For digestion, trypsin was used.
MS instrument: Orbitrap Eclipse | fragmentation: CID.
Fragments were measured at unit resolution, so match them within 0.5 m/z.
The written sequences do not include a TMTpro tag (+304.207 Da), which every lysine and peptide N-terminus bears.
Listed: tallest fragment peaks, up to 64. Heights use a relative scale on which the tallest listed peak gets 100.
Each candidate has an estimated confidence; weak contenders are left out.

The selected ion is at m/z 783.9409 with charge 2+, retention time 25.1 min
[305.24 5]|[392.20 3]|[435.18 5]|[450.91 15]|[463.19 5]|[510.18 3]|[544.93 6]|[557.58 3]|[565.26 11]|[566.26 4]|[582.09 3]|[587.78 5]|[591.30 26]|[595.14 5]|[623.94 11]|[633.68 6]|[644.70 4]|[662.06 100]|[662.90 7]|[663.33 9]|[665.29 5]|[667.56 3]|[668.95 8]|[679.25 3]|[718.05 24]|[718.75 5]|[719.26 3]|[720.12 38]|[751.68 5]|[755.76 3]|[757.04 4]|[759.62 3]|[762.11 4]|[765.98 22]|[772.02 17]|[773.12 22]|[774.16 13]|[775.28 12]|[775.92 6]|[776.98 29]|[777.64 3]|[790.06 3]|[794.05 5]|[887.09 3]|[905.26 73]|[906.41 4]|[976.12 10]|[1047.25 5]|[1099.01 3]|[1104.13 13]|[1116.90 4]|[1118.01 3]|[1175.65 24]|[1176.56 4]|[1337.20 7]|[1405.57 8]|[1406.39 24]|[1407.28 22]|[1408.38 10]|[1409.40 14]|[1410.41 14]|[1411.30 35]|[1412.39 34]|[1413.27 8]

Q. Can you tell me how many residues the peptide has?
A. Residues: 10.

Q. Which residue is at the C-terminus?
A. Lysine, written K.

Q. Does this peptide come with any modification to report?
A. Nope.

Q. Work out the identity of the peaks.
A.
* 435.18 = a2
* 450.91 = y1
* 463.19 = b2
* 565.26 = y2
* 566.26 = y2 13C
* 591.30 = b4
* 662.06 = y3 or b5
* 772.02 = y4-H2O
* 773.12 = y4-NH3
* 774.16 = y4-NH3 13C
* 776.98 = b6
* 790.06 = y4
* 905.26 = y5
* 906.41 = y5 13C
* 976.12 = y6
* 1047.25 = y7
* 1104.13 = y8

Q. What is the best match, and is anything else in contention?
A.
1. SAGAADQPNK: 0.99

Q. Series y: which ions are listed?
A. y1, y2, y4, y5, y6, y7 and y8.